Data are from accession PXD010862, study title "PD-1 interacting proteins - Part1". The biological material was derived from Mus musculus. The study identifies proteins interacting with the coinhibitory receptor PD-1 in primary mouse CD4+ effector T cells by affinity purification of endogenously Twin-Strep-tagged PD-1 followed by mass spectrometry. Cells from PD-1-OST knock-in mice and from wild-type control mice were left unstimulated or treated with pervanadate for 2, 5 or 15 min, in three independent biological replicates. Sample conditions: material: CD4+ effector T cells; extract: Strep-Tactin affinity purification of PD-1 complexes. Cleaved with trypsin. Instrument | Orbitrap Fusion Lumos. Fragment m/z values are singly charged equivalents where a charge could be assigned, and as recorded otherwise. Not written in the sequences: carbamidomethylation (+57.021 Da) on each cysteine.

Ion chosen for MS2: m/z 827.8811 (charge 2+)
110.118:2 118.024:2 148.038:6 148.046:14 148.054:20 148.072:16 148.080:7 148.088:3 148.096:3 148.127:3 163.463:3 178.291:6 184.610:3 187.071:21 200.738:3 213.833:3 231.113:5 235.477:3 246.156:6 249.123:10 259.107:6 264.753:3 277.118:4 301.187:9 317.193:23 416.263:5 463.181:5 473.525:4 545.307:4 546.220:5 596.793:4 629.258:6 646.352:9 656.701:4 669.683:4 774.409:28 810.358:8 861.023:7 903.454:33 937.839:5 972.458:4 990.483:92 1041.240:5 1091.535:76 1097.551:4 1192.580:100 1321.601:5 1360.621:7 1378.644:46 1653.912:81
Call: EFGETTSEQTEVAAR (0.99)
PTMs: none
Elemental formula: C68H107N19O29
Calculated mass: 1653.7482 Da
Matched intensity: 66%
Bonds covered: 11 of 14
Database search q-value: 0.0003
Protein match: Supervillin (Svil, Q8K4L3)
Protein positions: 1014-1028
Species: Mus musculus
Measured neutral mass: 1653.748 Da
Annotation: 1192.58 is y11; 990.48 is y9; 1091.54 is y10; 1378.64 is y13; 903.45 is y8; 774.41 is y7; 317.19 is y3; 187.07 is internal GE; 249.12 is a2; 646.35 is y6; 1360.62 is y13-H2O; 259.11 is b2-H2O; 246.16 is y2; 416.26 is y4; 463.18 is b4; 546.22 is b5-H2O; 277.12 is b2; 596.79 is y11^2; 545.31 is y5